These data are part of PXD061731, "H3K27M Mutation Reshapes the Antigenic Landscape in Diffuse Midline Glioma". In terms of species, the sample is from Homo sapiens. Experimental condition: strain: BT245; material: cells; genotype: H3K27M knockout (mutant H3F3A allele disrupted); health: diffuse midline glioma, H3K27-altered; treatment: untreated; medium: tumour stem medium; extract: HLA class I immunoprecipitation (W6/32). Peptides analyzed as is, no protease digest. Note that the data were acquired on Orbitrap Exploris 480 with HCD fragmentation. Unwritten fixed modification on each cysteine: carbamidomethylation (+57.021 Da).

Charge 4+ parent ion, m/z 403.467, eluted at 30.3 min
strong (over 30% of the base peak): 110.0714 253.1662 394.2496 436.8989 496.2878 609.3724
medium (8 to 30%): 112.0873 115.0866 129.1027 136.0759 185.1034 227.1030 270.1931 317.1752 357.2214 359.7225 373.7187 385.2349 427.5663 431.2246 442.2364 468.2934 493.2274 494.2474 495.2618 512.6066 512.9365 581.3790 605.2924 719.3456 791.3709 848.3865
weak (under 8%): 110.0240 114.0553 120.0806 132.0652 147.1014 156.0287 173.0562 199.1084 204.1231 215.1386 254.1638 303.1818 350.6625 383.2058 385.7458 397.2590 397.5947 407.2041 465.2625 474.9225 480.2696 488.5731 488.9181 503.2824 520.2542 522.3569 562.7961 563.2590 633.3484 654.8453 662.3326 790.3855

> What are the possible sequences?
  IRPEIHENYRING [firm]

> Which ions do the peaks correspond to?
b2+ +IR at 270.1931; b4+ +PE at 496.2878; b5+ +I at 609.3724; b6++ +H at 373.7187; b8++ +EN at 495.2618; b10++ +YR at 654.8453; b10+++ at 436.8989; b12+++ +IN at 512.6066; y2-NH3+ at 173.0562; y4-NH3+ at 442.2364; y6-NH3+ at 719.3456; y7-NH3+ at 848.3865; y8-NH3++ at 493.2274; y11-H2O++ at 662.3326; b2-NH3+ at 253.1662; a4+ at 468.2934; a5+ at 581.3790; internal PE-CO at 199.1084; internal PE at 227.1030; internal RPE at 383.2058; internal ENYR at 563.2590; Imm-H at 110.0714; Imm-R-NH3 at 112.0873; Imm-Y at 136.0759

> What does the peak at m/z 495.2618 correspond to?
Ion: b8++. m/z: 495.2618. Corresponds to the first 8 residues (IRPEIHEN), charge 2+.

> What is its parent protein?
V-type proton ATPase subunit G 1 (ATP6V1G1, O75348), residues 106 to 118.

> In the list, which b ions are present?
b2, b4, b5, b6, b8, b10 and b12.